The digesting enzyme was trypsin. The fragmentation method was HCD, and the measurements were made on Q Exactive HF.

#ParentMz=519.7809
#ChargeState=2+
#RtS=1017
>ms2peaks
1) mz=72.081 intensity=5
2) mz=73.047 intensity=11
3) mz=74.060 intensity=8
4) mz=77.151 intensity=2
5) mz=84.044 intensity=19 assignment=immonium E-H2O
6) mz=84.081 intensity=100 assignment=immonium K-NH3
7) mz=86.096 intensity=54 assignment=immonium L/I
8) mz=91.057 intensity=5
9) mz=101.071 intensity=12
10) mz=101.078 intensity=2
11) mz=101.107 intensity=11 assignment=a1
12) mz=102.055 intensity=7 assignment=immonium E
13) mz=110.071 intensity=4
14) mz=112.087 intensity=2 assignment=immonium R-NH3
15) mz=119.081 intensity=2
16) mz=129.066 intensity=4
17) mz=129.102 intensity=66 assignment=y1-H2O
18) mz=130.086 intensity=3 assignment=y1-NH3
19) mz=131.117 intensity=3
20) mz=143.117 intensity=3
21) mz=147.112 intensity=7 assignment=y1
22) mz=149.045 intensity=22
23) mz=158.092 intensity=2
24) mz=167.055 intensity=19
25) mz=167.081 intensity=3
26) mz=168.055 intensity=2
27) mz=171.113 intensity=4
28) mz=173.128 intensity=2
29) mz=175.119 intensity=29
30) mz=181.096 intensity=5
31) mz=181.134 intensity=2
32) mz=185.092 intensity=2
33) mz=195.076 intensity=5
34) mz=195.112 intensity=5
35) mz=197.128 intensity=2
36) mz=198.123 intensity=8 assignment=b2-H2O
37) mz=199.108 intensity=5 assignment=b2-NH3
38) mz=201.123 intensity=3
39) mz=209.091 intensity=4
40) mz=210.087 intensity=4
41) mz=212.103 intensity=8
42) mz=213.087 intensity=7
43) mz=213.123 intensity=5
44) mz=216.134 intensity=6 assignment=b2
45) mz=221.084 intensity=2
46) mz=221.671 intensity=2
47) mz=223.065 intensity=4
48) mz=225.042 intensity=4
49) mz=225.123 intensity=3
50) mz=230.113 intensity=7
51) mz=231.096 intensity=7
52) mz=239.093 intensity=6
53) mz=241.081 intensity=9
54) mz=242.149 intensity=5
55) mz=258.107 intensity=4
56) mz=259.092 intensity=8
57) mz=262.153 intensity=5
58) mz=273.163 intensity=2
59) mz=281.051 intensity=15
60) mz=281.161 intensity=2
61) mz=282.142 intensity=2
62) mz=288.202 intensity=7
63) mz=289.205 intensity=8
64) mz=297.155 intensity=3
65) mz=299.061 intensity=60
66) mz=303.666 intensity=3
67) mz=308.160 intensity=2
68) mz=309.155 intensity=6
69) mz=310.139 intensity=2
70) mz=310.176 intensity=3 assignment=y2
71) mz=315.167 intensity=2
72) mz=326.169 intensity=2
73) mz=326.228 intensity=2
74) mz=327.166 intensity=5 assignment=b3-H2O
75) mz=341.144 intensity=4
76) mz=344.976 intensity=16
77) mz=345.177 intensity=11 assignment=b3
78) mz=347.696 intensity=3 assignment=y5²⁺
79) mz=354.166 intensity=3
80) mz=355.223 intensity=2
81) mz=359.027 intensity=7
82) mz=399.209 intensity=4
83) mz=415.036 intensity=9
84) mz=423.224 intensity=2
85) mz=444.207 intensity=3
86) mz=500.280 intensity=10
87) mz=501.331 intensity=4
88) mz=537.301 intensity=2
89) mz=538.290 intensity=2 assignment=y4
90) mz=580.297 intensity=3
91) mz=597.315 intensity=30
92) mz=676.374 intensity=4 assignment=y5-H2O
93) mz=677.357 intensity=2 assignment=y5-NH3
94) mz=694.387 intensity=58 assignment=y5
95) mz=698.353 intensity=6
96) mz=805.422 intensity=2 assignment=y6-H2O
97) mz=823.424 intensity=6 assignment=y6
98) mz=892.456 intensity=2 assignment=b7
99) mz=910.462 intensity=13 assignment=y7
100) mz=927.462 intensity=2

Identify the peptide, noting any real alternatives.
KSERLDYK (85%); or KSEPPPLDR (10%)
Another sequence also explains some of the peaks.

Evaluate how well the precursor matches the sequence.
By calculation the m/z is 519.7826, which means an error of -3.2 ppm.

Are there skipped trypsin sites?
The enzyme failed to cut after K1 and R4, giving a count of 2.